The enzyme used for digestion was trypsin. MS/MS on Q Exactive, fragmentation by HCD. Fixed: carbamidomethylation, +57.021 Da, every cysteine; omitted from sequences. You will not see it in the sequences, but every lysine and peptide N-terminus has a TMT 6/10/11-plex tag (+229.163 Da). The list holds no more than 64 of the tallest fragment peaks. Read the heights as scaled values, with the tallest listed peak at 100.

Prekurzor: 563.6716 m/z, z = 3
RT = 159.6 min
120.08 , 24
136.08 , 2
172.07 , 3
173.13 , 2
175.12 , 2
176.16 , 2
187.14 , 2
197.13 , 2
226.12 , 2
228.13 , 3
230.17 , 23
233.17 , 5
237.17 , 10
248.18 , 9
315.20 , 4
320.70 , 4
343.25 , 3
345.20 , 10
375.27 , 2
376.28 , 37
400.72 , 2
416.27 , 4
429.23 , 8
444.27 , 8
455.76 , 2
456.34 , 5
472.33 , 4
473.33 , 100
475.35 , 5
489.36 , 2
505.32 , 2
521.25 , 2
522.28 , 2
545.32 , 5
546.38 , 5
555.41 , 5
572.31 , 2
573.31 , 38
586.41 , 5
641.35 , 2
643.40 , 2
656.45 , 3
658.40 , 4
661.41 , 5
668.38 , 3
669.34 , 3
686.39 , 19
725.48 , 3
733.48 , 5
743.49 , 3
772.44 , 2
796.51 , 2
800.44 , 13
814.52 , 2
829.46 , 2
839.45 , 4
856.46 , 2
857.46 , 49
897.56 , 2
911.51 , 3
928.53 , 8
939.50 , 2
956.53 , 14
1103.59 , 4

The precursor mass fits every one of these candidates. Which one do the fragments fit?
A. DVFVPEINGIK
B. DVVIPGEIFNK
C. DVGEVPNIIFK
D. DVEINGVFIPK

D

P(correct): 99%
Assigned peaks:
- y2, 473.33
- b6, 857.46
- b3, 573.31
- y1, 376.28
- imm. F, 120.08
- whole tag, 230.17
- b4, 686.39
- b7, 956.53
- b5, 800.44
- y2(2+), 237.17
- b1, 345.20
- b2, 444.27
- a7, 928.53
- y3, 586.41
- y4, 733.48
- a3, 545.32
- a2, 416.27
- b6-H2O, 839.45
- b8, 1103.59
- a4, 658.40
- int IN, 228.13
- b4-H2O, 668.38
- int NG, 172.07
- a6, 829.46
- b7-NH3, 939.50
- a5, 772.44